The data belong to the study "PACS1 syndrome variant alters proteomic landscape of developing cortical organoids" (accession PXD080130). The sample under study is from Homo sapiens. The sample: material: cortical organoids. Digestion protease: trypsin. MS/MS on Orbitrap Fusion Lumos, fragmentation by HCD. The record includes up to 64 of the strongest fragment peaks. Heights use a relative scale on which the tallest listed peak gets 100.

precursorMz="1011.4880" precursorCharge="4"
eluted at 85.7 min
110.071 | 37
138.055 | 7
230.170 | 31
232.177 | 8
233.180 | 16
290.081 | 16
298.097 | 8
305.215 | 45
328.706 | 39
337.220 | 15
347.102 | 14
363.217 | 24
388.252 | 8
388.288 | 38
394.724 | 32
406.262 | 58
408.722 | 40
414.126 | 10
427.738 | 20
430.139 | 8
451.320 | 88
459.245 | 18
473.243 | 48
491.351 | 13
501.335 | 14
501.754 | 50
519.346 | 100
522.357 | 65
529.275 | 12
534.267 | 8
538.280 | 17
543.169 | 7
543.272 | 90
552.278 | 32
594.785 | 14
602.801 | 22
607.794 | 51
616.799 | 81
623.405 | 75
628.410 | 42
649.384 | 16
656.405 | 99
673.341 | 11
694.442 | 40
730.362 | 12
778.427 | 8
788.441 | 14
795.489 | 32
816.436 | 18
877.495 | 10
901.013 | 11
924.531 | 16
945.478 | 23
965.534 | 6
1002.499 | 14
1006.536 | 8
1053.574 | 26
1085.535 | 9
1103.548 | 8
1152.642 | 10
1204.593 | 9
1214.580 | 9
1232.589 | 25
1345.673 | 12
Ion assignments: 451.320: y1+ +K[TMTpro] | 522.357: y2+ +A | 623.405: y3+ +T | 694.442: y4+ +A | 795.489: y5+ +T | 924.531: y6+ +E | 1053.574: y7+ +E | 1152.642: y8+ +V | 901.013: y11++ +SK[TMTpro]E | 965.534: y12++ +E | 406.262: b1+ +[TMTpro]-T | 519.346: b2+ +L | 656.405: b3+ +H | 328.706: b3++ | 816.436: b4+ +C[Carbamidomethyl] | 408.722: b4++ | 945.478: b5+ +E | 473.243: b5++ | 1002.499: b6+ +G | 501.754: b6++ | 1103.548: b7+ +T | 552.278: b7++ | 1232.589: b8+ +E | 616.799: b8++ | 1345.673: b9+ +I | 673.341: b9++ | 730.362: b10++ +N | 501.335: b2-H2O+ | 1085.535: b7-H2O+ | 543.272: b7-H2O++ | 1214.580: b8-H2O+ | 607.794: b8-H2O++ | 491.351: a2+ | 628.410: a3+ | 788.441: a4+ | 1204.593: a8+ | 290.081: internal C[Carbamidomethyl]E | 298.097: internal HC[Carbamidomethyl] | 347.102: internal C[Carbamidomethyl]EG | 649.384: internal ESK[TMTpro] | 778.427: internal ESK[TMTpro]E | 110.071: imm H | 305.215: whole tag
Proposed peptide: [TMTpro]-TLHC[Carbamidomethyl]EGTEINS[Phospho]DDEQESK[TMTpro]EVEETATAK[TMTpro]
Confidence in the match: highly likely, 90%
Other candidates: [TMTpro]-TLHC[Carbamidomethyl]EGTEINSDDEQES[Phospho]K[TMTpro]EVEETATAK[TMTpro] - less likely, 10%
These differ only in where the modification sits.
PTMs: a TMTpro tag on the N-terminus, carbamidomethylation on C4, phosphorylation on S11, a TMTpro tag on K18 and a TMTpro tag on K27
Elemental formula: C146[13C]21H272N37[15N]6O67PS
Monoisotopic mass: 4041.9184 Da
Mass error: +1.1 ppm
Intensity explained: 81%
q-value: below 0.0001
Protein: Condensin complex subunit 3 (NCAPG, Q9BPX3)
Location: 664-690
Protein's organism: Homo sapiens
Measured neutral mass: 4041.923 Da